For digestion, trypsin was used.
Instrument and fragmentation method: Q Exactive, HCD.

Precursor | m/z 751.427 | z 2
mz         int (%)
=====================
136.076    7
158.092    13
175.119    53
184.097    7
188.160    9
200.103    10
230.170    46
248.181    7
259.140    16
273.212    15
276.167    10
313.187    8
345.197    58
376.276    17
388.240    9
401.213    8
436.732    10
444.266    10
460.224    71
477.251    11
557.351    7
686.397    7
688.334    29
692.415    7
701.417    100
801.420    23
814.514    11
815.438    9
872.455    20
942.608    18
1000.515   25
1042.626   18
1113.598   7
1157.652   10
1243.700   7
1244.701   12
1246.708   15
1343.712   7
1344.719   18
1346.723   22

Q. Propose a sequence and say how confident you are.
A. (tmt)-DDK(succ)LAQLITR
Match probability: 0.90

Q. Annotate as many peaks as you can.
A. y1-NH3+ 158.09; y1+ 175.12; int. AQ 200.10; tag ion 230.17; y2-NH3+ 259.14; y2+ 276.17; int. LAQ 313.19; b1+ 345.20; b5++ 436.73; b2+ 460.22; b3+ 688.33; b4+ 801.42; y7+ 814.51; b5+ 872.46; b6+ 1000.52; y8+ 1042.63; b7+ 1113.60; y9+ 1157.65

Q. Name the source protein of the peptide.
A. Myosin-2 (Myh2, G3UW82), residues 785 to 794; it is shared, with other genes numbering 1.